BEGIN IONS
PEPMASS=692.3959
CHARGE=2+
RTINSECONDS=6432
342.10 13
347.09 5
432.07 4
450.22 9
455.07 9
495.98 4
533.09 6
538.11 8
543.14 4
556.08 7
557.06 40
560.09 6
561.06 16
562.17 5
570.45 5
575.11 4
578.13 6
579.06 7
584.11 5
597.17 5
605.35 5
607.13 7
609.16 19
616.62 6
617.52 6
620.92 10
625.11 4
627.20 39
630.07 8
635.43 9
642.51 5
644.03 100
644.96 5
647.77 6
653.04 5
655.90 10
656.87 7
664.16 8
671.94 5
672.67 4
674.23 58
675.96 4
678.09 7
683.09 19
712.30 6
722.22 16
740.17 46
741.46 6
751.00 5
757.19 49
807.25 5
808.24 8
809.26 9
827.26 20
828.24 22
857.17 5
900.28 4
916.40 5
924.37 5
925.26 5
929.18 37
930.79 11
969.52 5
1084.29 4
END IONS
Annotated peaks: 347.09 y3, 557.06 y5, 644.03 y6, 757.19 y7, 828.24 y8, 929.18 y9, 578.13 y11++, 342.10 b3, 455.07 b4, 556.08 b5, 627.20 b6, 740.17 b7, 827.26 b8, 924.37 b9, 538.11 b5-H2O, 609.16 b6-H2O, 722.22 b7-H2O, 809.26 b8-H2O, 712.30 a7, 683.09 prec-H2O++, 644.96 y6 iso1
ID: LDLLTAISPIDGR
ID confidence: 99%
Calculated mass: 1382.7769 Da
Precursor error: +0.2 ppm
Matched intensity: 60%
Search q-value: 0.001
Measured neutral mass: 1382.777 Da
Termini: one end was not made by the enzyme

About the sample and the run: Proteolysis: trypsin. Which instrument and fragmentation? Orbitrap Fusion Lumos and CID. Fragment masses are of low resolution, good to about 0.5 m/z.